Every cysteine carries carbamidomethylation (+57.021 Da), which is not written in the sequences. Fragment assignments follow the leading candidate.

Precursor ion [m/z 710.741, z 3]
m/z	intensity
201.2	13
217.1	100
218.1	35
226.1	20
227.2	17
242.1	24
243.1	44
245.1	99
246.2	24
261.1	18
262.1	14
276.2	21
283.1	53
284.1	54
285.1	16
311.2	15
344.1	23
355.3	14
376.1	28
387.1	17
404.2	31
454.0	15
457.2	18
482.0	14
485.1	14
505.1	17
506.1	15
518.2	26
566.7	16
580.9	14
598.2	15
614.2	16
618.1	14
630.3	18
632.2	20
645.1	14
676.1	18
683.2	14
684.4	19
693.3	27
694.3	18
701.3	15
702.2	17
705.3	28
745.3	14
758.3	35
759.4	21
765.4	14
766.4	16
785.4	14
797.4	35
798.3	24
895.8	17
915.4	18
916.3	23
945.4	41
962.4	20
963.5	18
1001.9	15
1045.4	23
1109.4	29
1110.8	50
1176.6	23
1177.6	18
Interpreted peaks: {"276.2": "y2 +EK", "404.2": "y3 +K", "630.3": "y5 +LI", "701.3": "y6 +A", "758.3": "y7 +G", "482.0": "y9++ +GF", "945.4": "y17++", "242.1": "b2 +KI", "684.4": "b6", "797.4": "b7 +L", "759.4": "y7 13C"}
Interpretation: KIVLDDLIEEGFGALIKEK
Reliability: near certain
Mods: none
Share of listed intensity explained: 18%
Backbone bonds with an ion: 9 of 18
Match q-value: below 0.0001
From protein: (R,R)-butanediol dehydrogenase (bdhA, O34788)
Precursor neutral mass: 2129.201 Da

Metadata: Taxon: Bacillus subtilis subsp. subtilis NCIB 3610 = ATCC 6051 = DSM 10. Recorded for this sample: strain: NCIB 3610; material: pellicle biofilm cells; time: 32 h. The enzyme used for digestion was trypsin. Fragment ions were generated by HCD. The fragment scans are low resolution (about ±0.5 m/z).